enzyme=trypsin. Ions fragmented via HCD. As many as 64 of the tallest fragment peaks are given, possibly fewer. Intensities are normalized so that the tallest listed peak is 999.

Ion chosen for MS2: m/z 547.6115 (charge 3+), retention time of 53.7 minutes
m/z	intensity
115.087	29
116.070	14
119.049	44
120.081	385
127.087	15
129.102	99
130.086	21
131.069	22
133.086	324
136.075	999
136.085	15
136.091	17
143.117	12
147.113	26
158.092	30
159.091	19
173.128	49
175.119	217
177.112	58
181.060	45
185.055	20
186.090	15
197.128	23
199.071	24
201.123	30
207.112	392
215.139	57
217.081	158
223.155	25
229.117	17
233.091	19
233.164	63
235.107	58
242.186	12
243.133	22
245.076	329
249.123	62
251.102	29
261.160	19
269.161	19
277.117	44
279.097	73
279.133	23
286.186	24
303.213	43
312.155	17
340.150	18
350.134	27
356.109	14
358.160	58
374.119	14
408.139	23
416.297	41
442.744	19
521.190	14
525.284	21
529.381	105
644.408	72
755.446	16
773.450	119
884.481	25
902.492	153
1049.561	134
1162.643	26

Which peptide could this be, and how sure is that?
AYDELFEEDLLKR, 99%

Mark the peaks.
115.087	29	?
116.070	14	?
119.049	44	?
120.081	385	F immonium
127.087	15	?
129.102	99	?
130.086	21	?
131.069	22	?
133.086	324	?
136.075	999	Y immonium
136.085	15	?
136.091	17	?
143.117	12	?
147.113	26	?
158.092	30	y1-NH3
159.091	19	?
173.128	49	?
175.119	217	y1
177.112	58	?
181.060	45	?
185.055	20	?
186.090	15	?
197.128	23	?
199.071	24	?
201.123	30	internal DL-CO
207.112	392	a2
215.139	57	internal EL-CO
217.081	158	internal DE-CO
223.155	25	?
229.117	17	internal DL
233.091	19	?
233.164	63	internal LF-CO
235.107	58	b2
242.186	12	internal LK
243.133	22	internal EL
245.076	329	internal DE
249.123	62	internal FE-CO
251.102	29	internal YD-CO
261.160	19	internal LF
269.161	19	?
277.117	44	internal FE
279.097	73	internal YD
279.133	23	?
286.186	24	y2-NH3
303.213	43	y2
312.155	17	?
340.150	18	internal DEL-H2O
350.134	27	b3
356.109	14	internal EED-H2O
358.160	58	internal DEL
374.119	14	internal EED
408.139	23	internal YDE
416.297	41	y3
442.744	19	y7-H2O++
521.190	14	internal FEED
525.284	21	y8++
529.381	105	y4
644.408	72	y5
755.446	16	y6-H2O
773.450	119	y6
884.481	25	y7-H2O
902.492	153	y7
1049.561	134	y8
1162.643	26	y9